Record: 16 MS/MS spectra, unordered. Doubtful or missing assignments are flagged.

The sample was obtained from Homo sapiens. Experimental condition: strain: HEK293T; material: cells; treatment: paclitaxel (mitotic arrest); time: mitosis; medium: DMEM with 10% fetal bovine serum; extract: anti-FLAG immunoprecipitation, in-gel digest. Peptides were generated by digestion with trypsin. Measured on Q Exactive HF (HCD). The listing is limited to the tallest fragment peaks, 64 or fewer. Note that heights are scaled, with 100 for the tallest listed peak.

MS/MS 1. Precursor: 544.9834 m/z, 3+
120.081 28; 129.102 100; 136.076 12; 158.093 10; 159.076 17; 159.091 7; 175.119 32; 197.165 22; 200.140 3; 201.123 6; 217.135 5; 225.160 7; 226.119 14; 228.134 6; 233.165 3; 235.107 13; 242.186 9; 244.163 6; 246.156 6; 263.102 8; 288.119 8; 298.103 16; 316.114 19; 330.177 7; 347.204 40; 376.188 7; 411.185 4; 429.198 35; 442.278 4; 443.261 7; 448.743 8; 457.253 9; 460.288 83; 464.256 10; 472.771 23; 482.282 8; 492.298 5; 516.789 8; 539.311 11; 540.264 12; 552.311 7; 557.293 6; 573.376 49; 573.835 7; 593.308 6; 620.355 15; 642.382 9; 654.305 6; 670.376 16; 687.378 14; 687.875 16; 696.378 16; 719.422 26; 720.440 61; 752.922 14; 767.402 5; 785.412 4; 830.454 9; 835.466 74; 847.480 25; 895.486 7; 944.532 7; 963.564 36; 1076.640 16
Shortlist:
#1 KIEE(cam)IKDFLLTAR (confidence 0.35)
#2 KIE(cam)EIKDFLLTAR (confidence 0.35)
Precursor neutral mass: 1631.928 Da
Fragment annotation (best match): 120.081 immonium F, 158.093 y1-NH3, 175.119 y1, 225.160 b2-NH3, 235.107 DF-CO internal, 242.186 b2, 246.156 y2, 263.102 DF internal, 288.119 EE(cam)-CO internal, 298.103 EE(cam)-H2O internal, 316.114 EE(cam) internal, 330.177 y3-NH3, 347.204 y3, 376.188 DFL internal, 411.185 IEE(cam)-H2O internal, 429.198 IEE(cam) internal, 442.278 y4-H2O, 443.261 y4-NH3, 448.743 b7-NH3(2+), 457.253 b7(2+), 460.288 y4, 482.282 y8(2+), 539.311 parent-NH3(3+), 540.264 b4-NH3, 557.293 b4, 573.376 y5, 642.382 a5, 670.376 b5, 687.378 y11-H2O(2+), 687.875 y11-H2O(2+) iso1, 696.378 y11(2+), 720.440 y6, 752.922 y12(2+), 835.466 y7, 895.486 b7-H2O, 963.564 y8, 1076.640 y9

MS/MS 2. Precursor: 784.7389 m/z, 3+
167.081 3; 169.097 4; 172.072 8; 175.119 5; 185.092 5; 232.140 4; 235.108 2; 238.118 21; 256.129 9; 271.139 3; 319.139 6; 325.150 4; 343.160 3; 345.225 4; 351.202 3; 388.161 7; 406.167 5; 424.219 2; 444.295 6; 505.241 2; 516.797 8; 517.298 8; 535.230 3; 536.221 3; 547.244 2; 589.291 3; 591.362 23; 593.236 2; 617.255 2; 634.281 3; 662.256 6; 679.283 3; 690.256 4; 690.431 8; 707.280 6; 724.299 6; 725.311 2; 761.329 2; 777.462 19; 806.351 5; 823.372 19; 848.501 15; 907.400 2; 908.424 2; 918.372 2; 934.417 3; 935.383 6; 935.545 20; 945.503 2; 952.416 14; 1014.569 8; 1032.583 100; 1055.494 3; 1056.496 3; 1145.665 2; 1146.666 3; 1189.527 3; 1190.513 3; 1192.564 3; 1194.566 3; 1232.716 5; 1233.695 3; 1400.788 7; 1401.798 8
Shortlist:
#1 (cam)-GGFSFGNVEPASLPSASVFVLGR (confidence 0.65)
Precursor neutral mass: 2351.195 Da
Fragment annotation: 167.081 PS-H2O internal, 169.097 PA internal, 172.072 b2, 175.119 y1, 185.092 PS internal, 232.140 y2, 235.108 FS internal, 238.118 PAS-H2O internal, 256.129 PAS internal, 271.139 GNV internal, 319.139 b3, 325.150 NVE-H2O internal, 343.160 NVE internal, 345.225 y3, 388.161 b4-H2O, 406.167 b4, 444.295 y4, 516.797 y10(2+), 517.298 y10(2+) iso1, 535.230 b5-H2O, 591.362 y5, 690.431 y6, 707.280 b7-NH3, 724.299 b7, 777.462 y7, 806.351 b8-NH3, 823.372 b8, 848.501 y8, 934.417 b9-H2O, 935.383 b9-NH3, 952.416 b9, 1014.569 y10-H2O, 1032.583 y10, 1145.665 y11, 1146.666 y11 iso1, 1189.527 b12-H2O, 1190.513 b12-NH3, 1400.788 y14, 1401.798 y14 iso1

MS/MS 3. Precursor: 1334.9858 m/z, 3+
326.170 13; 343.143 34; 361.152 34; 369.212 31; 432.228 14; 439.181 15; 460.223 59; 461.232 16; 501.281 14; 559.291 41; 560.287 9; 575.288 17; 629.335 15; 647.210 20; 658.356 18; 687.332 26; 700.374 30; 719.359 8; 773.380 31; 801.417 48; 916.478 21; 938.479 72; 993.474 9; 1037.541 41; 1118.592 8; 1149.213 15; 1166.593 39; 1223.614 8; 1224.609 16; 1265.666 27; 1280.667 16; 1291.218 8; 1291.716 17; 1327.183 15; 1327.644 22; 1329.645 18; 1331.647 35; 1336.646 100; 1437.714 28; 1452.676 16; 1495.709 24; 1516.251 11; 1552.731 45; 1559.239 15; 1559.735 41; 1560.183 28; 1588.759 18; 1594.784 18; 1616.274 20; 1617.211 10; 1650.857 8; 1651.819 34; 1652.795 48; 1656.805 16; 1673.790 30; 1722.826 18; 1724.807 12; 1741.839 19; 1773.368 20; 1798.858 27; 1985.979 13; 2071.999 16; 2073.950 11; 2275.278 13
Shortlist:
#1 VTC(cam)VVVDISKDDPEVQFSWFVDD(cam)VEVHTAQTQPR (confidence 0.75)
Precursor neutral mass: 4001.936 Da
Fragment annotation: 326.170 PEV internal, 343.143 b3-H2O, 361.152 b3, 432.228 a4, 460.223 b4, 461.232 y8-NH3(2+), 501.281 y4, 559.291 b5, 575.288 y10-NH3(2+), 629.335 y5, 658.356 b6, 700.374 y6, 719.359 y12(2+), 773.380 b7, 801.417 y7, 938.479 y8, 1037.541 y9, 1166.593 y10, 1223.614 y20(2+), 1265.666 y11, 1327.644 y22-H2O(2+), 1331.647 b12, 1336.646 y22(2+), 1437.714 y12, 1552.731 y13, 1559.239 y26(2+), 1559.735 y26(2+) iso1, 1651.819 y14, 1656.805 b15, 1722.826 y29(2+), 1798.858 y15, 2071.999 y17

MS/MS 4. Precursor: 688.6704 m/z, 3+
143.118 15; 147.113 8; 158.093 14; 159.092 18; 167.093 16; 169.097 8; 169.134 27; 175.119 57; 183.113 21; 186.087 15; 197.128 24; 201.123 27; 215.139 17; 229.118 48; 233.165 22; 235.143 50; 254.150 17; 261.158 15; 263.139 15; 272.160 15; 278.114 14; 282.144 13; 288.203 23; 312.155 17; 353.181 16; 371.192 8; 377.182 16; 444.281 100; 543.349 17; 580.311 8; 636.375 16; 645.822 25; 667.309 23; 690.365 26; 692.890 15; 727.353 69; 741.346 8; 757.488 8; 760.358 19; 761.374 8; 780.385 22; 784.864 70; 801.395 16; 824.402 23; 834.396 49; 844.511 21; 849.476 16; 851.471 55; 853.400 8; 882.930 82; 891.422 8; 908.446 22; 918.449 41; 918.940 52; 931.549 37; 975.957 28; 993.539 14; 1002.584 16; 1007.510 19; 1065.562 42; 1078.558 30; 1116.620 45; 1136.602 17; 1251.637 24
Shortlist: no peptide assigned
Precursor neutral mass: 2062.989 Da

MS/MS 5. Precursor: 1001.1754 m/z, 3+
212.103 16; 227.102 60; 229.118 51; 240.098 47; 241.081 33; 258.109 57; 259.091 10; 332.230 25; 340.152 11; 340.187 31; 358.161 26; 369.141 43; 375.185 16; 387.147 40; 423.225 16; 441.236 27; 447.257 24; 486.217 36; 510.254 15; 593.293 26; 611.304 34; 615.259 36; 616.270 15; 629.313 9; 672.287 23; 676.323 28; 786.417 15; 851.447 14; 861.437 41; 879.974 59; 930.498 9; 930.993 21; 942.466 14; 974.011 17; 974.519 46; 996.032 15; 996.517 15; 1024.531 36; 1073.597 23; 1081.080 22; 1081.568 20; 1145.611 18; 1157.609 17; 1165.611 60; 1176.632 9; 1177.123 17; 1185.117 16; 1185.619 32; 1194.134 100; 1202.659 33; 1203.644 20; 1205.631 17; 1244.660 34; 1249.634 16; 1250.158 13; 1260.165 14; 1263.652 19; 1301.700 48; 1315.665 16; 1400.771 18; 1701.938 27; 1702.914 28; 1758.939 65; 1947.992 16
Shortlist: no confident match
Precursor neutral mass: 3000.504 Da

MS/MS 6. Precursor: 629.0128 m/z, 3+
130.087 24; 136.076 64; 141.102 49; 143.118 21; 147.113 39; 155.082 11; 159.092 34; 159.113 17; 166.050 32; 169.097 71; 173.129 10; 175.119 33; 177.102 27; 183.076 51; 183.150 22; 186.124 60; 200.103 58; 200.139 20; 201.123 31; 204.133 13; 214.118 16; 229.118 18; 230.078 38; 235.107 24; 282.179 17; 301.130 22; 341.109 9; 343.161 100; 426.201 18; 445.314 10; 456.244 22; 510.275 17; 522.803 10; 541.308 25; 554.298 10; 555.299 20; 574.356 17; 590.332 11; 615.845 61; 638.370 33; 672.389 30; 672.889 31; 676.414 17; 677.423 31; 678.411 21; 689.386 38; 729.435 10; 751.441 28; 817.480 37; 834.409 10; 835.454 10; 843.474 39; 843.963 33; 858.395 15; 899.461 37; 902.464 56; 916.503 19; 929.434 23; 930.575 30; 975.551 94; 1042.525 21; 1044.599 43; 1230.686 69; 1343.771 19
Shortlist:
#1 AQNDLIWNIKDELK(cam)K (confidence 0.60)
#2 AQNDLIWNIKDELKK(cam) (confidence 0.10)
Precursor neutral mass: 1884.017 Da
Fragment annotation (best match): 130.087 y1-NH3, 147.113 y1, 159.092 immonium W, 183.076 b2-NH3, 200.103 b2, 343.161 NDL internal, 445.314 y3, 456.244 NDLI internal, 522.803 y8(2+), 574.356 y4, 615.845 y9(2+), 672.389 y10(2+), 672.889 y10(2+) iso1, 689.386 y5, 817.480 y6, 843.474 y13(2+), 930.575 y7, 1044.599 y8, 1230.686 y9, 1343.771 y10

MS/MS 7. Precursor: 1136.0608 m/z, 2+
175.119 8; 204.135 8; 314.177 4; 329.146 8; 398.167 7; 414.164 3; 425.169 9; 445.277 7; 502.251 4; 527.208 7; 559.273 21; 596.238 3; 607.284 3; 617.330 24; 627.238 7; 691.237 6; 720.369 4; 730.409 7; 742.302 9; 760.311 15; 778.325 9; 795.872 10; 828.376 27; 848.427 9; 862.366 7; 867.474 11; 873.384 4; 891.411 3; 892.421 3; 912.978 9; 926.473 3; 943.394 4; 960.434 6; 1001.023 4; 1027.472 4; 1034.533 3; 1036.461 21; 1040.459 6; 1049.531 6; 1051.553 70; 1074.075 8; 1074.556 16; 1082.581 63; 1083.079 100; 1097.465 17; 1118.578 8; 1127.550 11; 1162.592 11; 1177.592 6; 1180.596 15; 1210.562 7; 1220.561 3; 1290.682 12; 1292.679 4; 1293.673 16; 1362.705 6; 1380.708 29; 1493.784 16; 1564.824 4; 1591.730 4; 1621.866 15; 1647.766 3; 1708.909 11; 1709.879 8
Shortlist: not identified
Precursor neutral mass: 2270.107 Da

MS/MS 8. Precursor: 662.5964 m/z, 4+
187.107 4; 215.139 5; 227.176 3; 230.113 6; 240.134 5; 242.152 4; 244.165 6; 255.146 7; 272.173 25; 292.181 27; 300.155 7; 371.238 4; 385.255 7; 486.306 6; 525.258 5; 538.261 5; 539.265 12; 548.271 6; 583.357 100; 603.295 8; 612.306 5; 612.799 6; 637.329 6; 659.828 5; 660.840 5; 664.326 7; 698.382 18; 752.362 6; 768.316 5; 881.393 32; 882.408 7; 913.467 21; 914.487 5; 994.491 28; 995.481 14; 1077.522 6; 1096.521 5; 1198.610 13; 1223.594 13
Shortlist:
#1 (cam)-ITHEVDELTQIIADVSQDPTLPR (confidence 0.35)
#2 ITH(cam)EVDELTQIIADVSQDPTLPR (confidence 0.30)
#3 ITHE(cam)VDELTQIIADVSQDPTLPR (confidence 0.10)
Precursor neutral mass: 2646.356 Da
Fragment annotation (best match): 187.107 VS internal, 215.139 LT internal, 227.176 II internal, 230.113 TQ internal, 242.152 QI internal, 244.165 a2, 255.146 y2-NH3, 272.173 y2, 292.181 y5(2+), 300.155 IAD internal, 385.255 y3, 486.306 y4, 538.261 b4, 539.265 b9-H2O(2+), 548.271 b9(2+), 583.357 y5, 603.295 b10-H2O(2+), 612.306 b10(2+), 637.329 b5, 659.828 b11-H2O(2+), 698.382 y6, 752.362 b6, 881.393 b7, 913.467 y8, 994.491 b8, 1077.522 b9-H2O, 1198.610 y11, 1223.594 b10

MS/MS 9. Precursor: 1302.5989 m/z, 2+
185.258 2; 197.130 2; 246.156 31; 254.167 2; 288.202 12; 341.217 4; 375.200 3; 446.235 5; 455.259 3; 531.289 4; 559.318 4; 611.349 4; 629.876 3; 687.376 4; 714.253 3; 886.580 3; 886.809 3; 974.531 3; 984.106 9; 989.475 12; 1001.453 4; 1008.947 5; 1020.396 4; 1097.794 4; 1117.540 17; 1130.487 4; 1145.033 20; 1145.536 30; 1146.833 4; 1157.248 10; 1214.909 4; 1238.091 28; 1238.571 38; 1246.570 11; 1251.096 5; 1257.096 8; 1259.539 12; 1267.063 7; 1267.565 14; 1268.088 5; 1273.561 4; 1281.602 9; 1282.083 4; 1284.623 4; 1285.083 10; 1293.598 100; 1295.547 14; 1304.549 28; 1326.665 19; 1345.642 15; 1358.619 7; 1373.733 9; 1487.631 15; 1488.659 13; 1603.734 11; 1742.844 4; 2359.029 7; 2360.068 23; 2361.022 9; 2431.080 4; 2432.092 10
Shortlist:
#1 EGEC(cam)QQLREEVEQC(pam)QQLAEAR (confidence 0.75)
Precursor neutral mass: 2603.183 Da
Fragment annotation: 246.156 y2, 375.200 y3, 446.235 y4, 559.318 y5, 687.376 y6, 714.253 b6-H2O, 989.475 y8, 1001.453 b8, 1117.540 y9, 1130.487 b9, 1145.033 y18(2+), 1145.536 y18(2+) iso1, 1238.091 y20(2+), 1246.570 y10, 1259.539 b10, 1293.598 parent-H2O(2+), 1345.642 y11, 1358.619 b11, 1487.631 b12, 1603.734 y13, 1742.844 y14-NH3, 2359.029 b19

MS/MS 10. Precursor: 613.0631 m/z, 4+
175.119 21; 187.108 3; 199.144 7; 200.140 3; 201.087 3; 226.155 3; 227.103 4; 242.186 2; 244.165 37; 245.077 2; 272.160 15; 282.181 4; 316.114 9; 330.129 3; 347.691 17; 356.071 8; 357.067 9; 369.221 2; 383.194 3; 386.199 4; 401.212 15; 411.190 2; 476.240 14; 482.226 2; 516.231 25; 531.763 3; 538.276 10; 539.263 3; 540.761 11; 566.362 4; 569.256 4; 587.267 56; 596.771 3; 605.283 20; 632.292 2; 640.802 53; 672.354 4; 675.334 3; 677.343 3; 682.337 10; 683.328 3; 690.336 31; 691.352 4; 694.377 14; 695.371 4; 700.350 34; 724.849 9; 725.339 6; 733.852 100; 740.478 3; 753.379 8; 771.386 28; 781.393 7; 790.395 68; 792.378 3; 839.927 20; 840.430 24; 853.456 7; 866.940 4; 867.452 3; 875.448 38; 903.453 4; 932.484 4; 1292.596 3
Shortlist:
#1 (cam)-TIEDAIAVLSVAEEAADRHPER (confidence 0.70)
Precursor neutral mass: 2448.223 Da
Fragment annotation: 175.119 y1, 187.108 SV internal, 201.087 AE internal, 227.103 PE internal, 244.165 a2, 245.077 ED internal, 272.160 b2, 316.114 EDA internal, 330.129 AEE internal, 347.691 y5(2+), 383.194 b3-H2O, 401.212 y3, 476.240 y8(2+), 516.231 b4, 538.276 y4, 540.761 y9(2+), 569.256 b5-H2O, 587.267 b5, 596.771 y10-NH3(2+), 605.283 y10(2+), 632.292 y11-NH3(2+), 640.802 y11(2+), 672.354 a6, 677.343 y5-NH3, 682.337 b6-H2O, 690.336 y12(2+), 694.377 y5, 700.350 b6, 724.849 y13-H2O(2+), 725.339 y13-NH3(2+), 733.852 y13(2+), 753.379 b7-H2O, 771.386 b7, 781.393 y14-H2O(2+), 790.395 y14(2+), 792.378 y6-NH3, 839.927 y15(2+), 840.430 y15(2+) iso1, 866.940 y16-NH3(2+), 875.448 y16(2+)

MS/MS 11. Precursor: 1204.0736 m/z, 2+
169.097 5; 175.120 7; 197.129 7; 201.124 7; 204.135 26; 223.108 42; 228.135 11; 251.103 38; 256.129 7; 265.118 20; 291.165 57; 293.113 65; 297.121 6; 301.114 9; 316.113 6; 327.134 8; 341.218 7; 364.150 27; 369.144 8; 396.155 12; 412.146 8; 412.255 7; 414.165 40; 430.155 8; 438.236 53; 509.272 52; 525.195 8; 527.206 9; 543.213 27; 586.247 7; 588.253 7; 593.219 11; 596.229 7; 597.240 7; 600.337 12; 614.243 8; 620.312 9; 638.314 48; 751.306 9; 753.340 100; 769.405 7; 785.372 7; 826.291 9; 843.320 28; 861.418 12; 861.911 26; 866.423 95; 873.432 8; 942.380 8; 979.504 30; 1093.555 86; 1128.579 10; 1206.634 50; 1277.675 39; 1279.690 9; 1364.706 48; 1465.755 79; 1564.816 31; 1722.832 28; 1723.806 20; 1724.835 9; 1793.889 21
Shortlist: unassigned
Precursor neutral mass: 2406.133 Da

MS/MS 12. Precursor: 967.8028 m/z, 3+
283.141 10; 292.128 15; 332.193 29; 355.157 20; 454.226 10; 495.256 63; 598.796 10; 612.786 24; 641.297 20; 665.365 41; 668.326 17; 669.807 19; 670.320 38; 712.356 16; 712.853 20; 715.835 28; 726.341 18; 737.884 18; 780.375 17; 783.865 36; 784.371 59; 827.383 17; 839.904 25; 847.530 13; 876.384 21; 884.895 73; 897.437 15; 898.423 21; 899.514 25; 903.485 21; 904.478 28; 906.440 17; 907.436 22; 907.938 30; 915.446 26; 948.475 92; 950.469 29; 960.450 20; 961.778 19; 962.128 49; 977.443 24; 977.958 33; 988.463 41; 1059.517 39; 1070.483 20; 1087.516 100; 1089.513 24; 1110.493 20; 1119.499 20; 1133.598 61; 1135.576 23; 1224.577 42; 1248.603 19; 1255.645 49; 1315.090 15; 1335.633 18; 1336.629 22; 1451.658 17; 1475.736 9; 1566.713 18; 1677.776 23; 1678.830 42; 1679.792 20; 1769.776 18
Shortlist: unidentified
Precursor neutral mass: 2900.387 Da

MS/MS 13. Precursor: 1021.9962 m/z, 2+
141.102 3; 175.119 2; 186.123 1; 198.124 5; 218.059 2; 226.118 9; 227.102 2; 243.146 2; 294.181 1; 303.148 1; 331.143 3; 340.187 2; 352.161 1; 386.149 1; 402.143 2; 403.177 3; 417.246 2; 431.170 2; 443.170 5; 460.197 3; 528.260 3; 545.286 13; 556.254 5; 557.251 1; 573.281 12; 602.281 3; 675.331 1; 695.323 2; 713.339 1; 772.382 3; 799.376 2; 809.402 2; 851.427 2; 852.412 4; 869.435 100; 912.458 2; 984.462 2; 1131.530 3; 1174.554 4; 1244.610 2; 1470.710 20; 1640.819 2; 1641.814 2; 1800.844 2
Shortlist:
#1 (cam)-GKC(cam)GLPEIFDPPEELER (confidence 0.55)
#2 GK(cam)C(cam)GLPEIFDPPEELER (confidence 0.20)
Precursor neutral mass: 2041.978 Da
Fragment annotation (best match): 175.119 y1, 218.059 C(cam)G internal, 226.118 b2-NH3, 227.102 PE internal, 243.146 b2, 331.143 C(cam)GL internal, 340.187 LPE internal, 386.149 b3-NH3, 403.177 b3, 417.246 y3, 443.170 b4-NH3, 460.197 b4, 545.286 a5, 556.254 b5-NH3, 573.281 b5, 602.281 PEIFD internal, 675.331 y5, 695.323 PPEELE internal, 772.382 y6, 799.376 b7, 851.427 y7-H2O, 852.412 y7-NH3, 869.435 y7, 912.458 b8, 984.462 y8, 1131.530 y9, 1174.554 b10, 1244.610 y10, 1470.710 y12, 1640.819 y14, 1641.814 y14 iso1, 1800.844 y15

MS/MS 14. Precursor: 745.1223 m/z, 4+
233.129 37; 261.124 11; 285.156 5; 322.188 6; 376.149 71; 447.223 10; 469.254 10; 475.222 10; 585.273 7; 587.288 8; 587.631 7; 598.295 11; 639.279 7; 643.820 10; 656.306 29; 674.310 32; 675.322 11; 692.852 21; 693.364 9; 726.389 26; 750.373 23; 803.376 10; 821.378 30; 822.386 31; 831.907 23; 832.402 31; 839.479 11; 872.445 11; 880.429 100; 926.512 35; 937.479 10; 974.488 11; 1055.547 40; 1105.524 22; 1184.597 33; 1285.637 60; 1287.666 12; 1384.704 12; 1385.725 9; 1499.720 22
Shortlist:
#1 (cam)-SPPYTAFLGNLPYDVTEESIKEFFR (confidence 0.70)
Precursor neutral mass: 2976.460 Da
Fragment annotation: 233.129 PY-CO internal, 261.124 PY internal, 285.156 LGN internal, 322.188 y2, 376.149 PYD internal, 469.254 y3, 585.273 b5-H2O, 587.288 y14(3+), 598.295 y4, 656.306 b6-H2O, 674.310 b6, 692.852 y11(2+), 726.389 y5, 750.373 y12(2+), 803.376 b7-H2O, 821.378 b7, 822.386 b7 iso1, 831.907 y13(2+), 832.402 y13(2+) iso1, 839.479 y6, 880.429 y14(2+), 926.512 y7, 1055.547 y8, 1105.524 b10, 1184.597 y9, 1285.637 y10, 1384.704 y11, 1499.720 y12

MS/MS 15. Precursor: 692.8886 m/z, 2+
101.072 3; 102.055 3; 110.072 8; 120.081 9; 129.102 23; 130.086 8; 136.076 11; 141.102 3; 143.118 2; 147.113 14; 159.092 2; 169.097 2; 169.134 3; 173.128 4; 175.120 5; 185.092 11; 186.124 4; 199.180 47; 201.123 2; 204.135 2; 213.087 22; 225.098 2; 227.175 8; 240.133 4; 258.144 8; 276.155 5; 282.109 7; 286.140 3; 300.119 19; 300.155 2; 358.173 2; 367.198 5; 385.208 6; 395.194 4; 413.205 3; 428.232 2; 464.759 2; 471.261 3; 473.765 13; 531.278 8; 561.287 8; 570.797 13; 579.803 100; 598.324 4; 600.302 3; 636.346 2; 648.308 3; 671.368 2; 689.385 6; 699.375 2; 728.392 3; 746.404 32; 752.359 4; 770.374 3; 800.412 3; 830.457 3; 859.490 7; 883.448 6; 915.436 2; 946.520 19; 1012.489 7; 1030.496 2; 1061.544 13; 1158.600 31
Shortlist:
#1 LIPDSIGKD(cam)IEK (confidence 0.65)
#2 LIPDSIGK(cam)DIEK (confidence 0.05)
Precursor neutral mass: 1383.763 Da
Fragment annotation (best match): 102.055 immonium E, 129.102 y1-H2O, 130.086 y1-NH3, 147.113 y1, 173.128 SI-CO internal, 185.092 PD-CO internal, 186.124 GK internal, 199.180 a2, 201.123 SI internal, 213.087 PD internal, 227.175 b2, 258.144 y2-H2O, 276.155 y2, 282.109 PDS-H2O internal, 286.140 D(cam)I internal, 300.119 PDS internal, 358.173 GKD(cam) internal, 413.205 IPDS internal, 464.759 y8-H2O(2+), 473.765 y8(2+), 531.278 y9(2+), 561.287 y4, 570.797 y10-H2O(2+), 579.803 y10(2+), 598.324 PDSIGK internal, 636.346 y11(2+), 671.368 y5-H2O, 689.385 y5, 728.392 y6-H2O, 746.404 y6, 859.490 y7, 946.520 y8, 1061.544 y9, 1158.600 y10

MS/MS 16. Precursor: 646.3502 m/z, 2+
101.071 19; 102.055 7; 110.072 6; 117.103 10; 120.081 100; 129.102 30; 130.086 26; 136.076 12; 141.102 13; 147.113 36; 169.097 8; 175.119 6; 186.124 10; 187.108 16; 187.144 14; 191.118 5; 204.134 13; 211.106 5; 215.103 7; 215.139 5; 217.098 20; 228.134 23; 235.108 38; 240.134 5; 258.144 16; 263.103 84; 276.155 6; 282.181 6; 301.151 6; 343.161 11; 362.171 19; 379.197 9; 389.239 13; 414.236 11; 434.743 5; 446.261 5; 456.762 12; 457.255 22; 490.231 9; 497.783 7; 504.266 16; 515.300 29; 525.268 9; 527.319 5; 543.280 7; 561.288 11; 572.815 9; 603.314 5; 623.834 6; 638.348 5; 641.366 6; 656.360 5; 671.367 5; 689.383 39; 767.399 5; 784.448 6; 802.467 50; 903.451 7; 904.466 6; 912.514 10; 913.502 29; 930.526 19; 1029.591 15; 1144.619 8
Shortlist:
#1 FDVQLK(cam)DLEK (confidence 0.50)
#2 FDVQLKD(cam)LEK (confidence 0.25)
Precursor neutral mass: 1290.686 Da
Fragment annotation (best match): 101.071 immonium Q, 102.055 immonium E, 120.081 immonium F, 129.102 y1-H2O, 130.086 y1-NH3, 147.113 y1, 187.108 DV-CO internal, 215.103 DV internal, 228.134 VQ internal, 235.108 a2, 258.144 y2-H2O, 263.103 b2, 276.155 y2, 301.151 K(cam)D internal, 343.161 DVQ internal, 362.171 b3, 389.239 y3, 414.236 LK(cam)D internal, 456.762 y7-H2O(2+), 457.255 y7-NH3(2+), 490.231 b4, 504.266 y4, 515.300 y8(2+), 527.319 LK(cam)DL internal, 543.280 K(cam)DLE internal, 572.815 y9(2+), 603.314 b5, 671.367 y5-H2O, 689.383 y5, 802.467 y6, 903.451 b7, 912.514 y7-H2O, 913.502 y7-NH3, 930.526 y7, 1029.591 y8, 1144.619 y9